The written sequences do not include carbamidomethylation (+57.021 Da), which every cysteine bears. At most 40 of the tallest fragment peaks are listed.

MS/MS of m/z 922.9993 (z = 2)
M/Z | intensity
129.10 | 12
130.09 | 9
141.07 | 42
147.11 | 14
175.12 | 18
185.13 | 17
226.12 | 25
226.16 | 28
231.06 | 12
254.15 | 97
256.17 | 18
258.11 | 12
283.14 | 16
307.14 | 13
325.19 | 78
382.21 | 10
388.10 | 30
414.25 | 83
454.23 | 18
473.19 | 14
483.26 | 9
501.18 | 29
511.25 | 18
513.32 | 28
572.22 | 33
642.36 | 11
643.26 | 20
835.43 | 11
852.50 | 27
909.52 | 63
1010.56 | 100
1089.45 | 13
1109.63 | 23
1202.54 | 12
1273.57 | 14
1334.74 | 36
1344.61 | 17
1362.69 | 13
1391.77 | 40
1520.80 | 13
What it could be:
1) (carb)-PLAEGPQVTGPIEVPAAR (prob. 0.99)
Precursor error: +2.6 ppm; Bonds covered: 13 of 17; Organism: Homo sapiens; Measured neutral mass: 1843.984 Da
Interpreted peaks:
175.12	y1
414.25	y4
513.32	y5
642.36	y6
852.50	y8
909.52	y9
1010.56	y10
1109.63	y11
1334.74	y13
1391.77	y14
1520.80	y15
141.07	b1
254.15	b2
325.19	b3
454.23	b4
511.25	b5
835.43	b8
226.16	a2
483.26	a5
185.13	LA internal
226.12	PQ internal
258.11	AEG internal
283.14	GPQ internal
382.21	GPQV internal

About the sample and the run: Sample organism: Homo sapiens. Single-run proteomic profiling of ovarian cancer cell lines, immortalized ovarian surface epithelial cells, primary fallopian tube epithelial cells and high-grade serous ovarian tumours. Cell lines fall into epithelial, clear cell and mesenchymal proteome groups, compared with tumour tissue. Enzymatic digestion was performed using trypsin. Method used for fragmentation: HCD.